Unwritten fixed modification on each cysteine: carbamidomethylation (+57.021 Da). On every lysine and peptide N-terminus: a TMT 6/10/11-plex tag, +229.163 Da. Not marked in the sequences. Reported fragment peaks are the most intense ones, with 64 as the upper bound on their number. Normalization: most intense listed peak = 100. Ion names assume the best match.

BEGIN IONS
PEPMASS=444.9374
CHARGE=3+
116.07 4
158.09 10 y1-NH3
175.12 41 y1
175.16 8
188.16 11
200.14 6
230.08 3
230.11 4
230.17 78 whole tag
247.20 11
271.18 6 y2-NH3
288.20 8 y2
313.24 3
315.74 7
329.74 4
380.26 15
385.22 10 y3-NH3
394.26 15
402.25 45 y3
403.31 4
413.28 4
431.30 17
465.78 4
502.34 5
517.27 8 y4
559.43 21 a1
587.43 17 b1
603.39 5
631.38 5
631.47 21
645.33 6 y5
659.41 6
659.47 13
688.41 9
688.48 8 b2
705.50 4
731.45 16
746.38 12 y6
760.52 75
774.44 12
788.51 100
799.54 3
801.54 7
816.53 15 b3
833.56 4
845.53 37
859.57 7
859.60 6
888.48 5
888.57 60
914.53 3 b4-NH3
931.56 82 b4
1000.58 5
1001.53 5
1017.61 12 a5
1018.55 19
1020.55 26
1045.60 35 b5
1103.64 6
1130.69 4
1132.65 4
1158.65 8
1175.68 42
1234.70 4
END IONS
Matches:
#1 KTQDNIR | 0.99
Modifications: only the fixed ones
Error: -1.7 ppm
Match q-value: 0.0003
Precursor neutral mass: 1331.790 Da

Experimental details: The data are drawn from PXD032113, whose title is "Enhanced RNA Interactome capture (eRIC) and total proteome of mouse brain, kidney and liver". Sampled organism(s): Mus musculus. Conditions of this sample: strain: C57BL/6J; genotype: wild type. The protease used was trypsin. The instrument was Orbitrap Fusion Lumos.